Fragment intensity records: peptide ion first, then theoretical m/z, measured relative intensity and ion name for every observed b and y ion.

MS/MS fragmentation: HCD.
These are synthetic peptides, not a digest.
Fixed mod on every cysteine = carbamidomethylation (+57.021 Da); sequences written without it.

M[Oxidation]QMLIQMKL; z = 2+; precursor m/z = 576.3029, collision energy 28
    132.102:470 [y1]
    260.197:594 [y2]
    276.101:999 [b2]
    391.237:508 [y3]
    407.142:684 [b3]
    519.296:580 [y4]
    520.226:399 [b4]
    632.380:623 [y5]
    633.310:259 [b5]
    745.464:639 [y6]
    876.505:808 [y7]

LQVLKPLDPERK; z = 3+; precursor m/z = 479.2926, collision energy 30
    147.113:128 [y1]
    242.150:588 [b2]
    265.158:349 [y4^2]
    303.214:43 [y2]
    341.218:104 [b3]
    427.740:232 [y7^2]
    432.257:25 [y3]
    491.788:303 [y8^2]
    529.309:457 [y4]
    548.330:228 [y9^2]
    597.864:999 [y10^2]
    644.336:68 [y5]
    661.893:264 [y11^2]
    854.473:480 [y7]
    907.561:44 [b8]
    982.568:41 [y8]

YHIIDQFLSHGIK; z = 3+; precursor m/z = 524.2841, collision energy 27
    147.113:265 [y1]
    159.113:156 [y3^2]
    260.197:110 [y2]
    271.158:125 [y5^2]
    301.130:999 [b2]
    317.218:123 [y3]
    327.700:151 [y6^2]
    414.214:345 [b3]
    454.277:136 [y4]
    515.771:183 [b8^2]
    541.309:924 [y5]
    579.319:182 [y10^2]
    635.861:754 [y11^2]
    642.325:328 [b5]
    654.393:698 [y6]
    656.328:264 [b11^2]
    770.383:671 [b6]
    801.462:326 [y7]
    917.452:341 [b7]
    1044.547:168 [y9]

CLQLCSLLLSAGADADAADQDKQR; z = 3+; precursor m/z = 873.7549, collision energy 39
    175.119:974 [y1]
    274.122:579 [b2]
    303.178:148 [y2]
    402.181:999 [b3]
    431.272:783 [y3]
    515.265:189 [b4]
    674.358:643 [y5]
    789.385:344 [y6]
    860.422:397 [y7]
    931.459:722 [y8]
    1046.486:322 [y9]
    1117.523:418 [y10]
    1232.550:294 [y11]
    1360.609:352 [y13]
    1431.646:277 [y14]
    1518.678:260 [y15]